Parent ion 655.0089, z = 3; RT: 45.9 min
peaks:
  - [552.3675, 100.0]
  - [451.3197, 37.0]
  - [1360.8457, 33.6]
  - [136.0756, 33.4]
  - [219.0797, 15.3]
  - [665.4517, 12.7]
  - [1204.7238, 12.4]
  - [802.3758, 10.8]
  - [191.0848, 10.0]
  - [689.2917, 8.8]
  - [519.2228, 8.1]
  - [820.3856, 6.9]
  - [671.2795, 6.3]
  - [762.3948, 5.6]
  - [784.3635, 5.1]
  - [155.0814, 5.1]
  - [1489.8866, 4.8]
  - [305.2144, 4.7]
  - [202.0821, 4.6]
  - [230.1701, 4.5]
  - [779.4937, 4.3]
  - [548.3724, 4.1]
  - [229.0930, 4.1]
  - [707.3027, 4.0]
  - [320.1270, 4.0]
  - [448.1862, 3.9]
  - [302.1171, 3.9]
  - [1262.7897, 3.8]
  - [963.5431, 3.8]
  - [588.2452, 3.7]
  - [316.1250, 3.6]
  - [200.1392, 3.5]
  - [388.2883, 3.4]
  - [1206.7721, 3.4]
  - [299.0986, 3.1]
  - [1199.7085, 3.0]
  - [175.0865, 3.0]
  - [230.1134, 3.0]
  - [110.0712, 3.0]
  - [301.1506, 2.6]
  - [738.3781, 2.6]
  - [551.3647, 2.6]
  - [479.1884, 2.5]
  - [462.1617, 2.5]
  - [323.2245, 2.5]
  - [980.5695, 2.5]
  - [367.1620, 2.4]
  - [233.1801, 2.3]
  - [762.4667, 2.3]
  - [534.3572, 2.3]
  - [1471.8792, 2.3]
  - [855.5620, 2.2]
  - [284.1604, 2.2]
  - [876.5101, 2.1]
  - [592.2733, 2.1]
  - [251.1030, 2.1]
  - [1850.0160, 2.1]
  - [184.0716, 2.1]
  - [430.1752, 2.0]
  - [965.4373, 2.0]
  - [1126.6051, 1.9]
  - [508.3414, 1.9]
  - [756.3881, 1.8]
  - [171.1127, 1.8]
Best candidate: M[Oxidation]ATQASTLYSNNITK[TMTpro]
Conf.: 99%
Mods: oxidation on M1 and a TMTpro tag on K15 | Molecular formula: C77[13C]7H140N20[15N]2O29S | Calculated mass: 1962.0053 Da | Share of listed intensity explained: 71% | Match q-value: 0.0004 | Protein: proton-translocating NAD(P)(+) transhydrogenase (Nnt, A0A8I6A0P0) | Protein's organism: Rattus norvegicus | Neutral mass: 1962.005 Da | Residues whose order the peaks leave open: M1-A2, S6-T7, S10-N11
Ion assignments: 136.08 immonium Y, 155.08 b2-CH4SO+, 184.07 internal-SN-H2O, 191.08 a2+, 202.08 internal-SN, 219.08 b2+, 229.09 internal-NN, 230.11 internal-TQ, 251.10 internal-YS, 301.15 internal-ATQ, 302.12 b3-H2O+, 305.21 intact tag, 316.13 internal-SNN, 320.13 b3+, 430.18 b4-H2O+, 448.19 b4+, 451.32 y1+, 479.19 internal-YSNN, 519.22 b5+, 534.36 y2-H2O+, 552.37 y2+, 588.25 b6-H2O+, 665.45 y3+, 689.29 b7-H2O+, 707.30 b7+, 756.39 b8-CH4SO+, 762.47 y4-NH3+, 779.49 y4+, 802.38 b8-H2O+, 820.39 b8+, 876.51 y5-NH3+, 963.54 y6-NH3+, 965.44 b9-H2O+, 980.57 y6+, 1126.61 y7-NH3+

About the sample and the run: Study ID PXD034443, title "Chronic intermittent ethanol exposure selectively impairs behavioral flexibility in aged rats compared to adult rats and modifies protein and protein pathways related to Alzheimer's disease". Biological source: Rattus norvegicus. The sample: material: hippocampus; time: young adult (8 weeks old at start); tmt mix: ethanol gavage and water gavage rats; fraction: 20. The enzyme used for digestion was trypsin. Instrument of acquisition: Q Exactive HF.